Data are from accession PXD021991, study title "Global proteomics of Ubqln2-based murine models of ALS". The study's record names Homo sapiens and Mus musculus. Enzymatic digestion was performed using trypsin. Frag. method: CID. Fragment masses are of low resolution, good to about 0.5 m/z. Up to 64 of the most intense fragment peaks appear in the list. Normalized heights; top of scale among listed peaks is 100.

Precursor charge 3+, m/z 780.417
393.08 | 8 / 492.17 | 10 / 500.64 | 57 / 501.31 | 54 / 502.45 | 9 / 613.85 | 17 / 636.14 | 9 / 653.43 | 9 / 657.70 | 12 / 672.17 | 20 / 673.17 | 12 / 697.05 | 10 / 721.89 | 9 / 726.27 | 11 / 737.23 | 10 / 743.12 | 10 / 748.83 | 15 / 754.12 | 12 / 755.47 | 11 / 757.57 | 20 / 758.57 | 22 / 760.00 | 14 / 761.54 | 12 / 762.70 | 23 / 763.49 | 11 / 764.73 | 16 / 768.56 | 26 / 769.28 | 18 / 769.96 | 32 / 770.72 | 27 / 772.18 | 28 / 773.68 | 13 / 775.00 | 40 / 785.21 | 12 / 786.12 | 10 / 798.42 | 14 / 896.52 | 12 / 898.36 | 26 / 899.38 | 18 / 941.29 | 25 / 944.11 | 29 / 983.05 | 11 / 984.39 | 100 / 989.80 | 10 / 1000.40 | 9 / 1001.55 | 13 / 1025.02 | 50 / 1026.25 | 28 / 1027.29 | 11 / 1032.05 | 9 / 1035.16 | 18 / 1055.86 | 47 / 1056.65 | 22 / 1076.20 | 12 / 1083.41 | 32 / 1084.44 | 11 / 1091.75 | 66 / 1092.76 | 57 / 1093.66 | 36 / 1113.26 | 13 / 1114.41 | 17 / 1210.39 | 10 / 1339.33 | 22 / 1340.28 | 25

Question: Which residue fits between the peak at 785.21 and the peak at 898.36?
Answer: Gap of 113.15 observed, consistent with residue mass 113.08 for leucine or isoleucine (L/I).

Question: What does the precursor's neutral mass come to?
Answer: The m/z less the proton mass (1.00728), all multiplied by 3, is 2338.229 Da.

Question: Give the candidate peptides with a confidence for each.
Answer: [TMT6plex]-PSSGNLLQSPEPSYGPARPR
Match confidence: confident

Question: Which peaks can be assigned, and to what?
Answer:
500.64,y9^2
501.31,b3
502.45,b3+i
613.85,y11^2 or y17^3
657.70,y12^2
672.17,b5
785.21,b6
898.36,b7
899.38,b7+i
1000.40,y9
1083.41,b19^2
1210.39,b10

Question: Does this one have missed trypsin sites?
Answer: No, none.

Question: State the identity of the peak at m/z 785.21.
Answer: The ion b6 gives the peak at m/z 785.21; it corresponds to the first 6 residues (PSSGNL), charge 1+.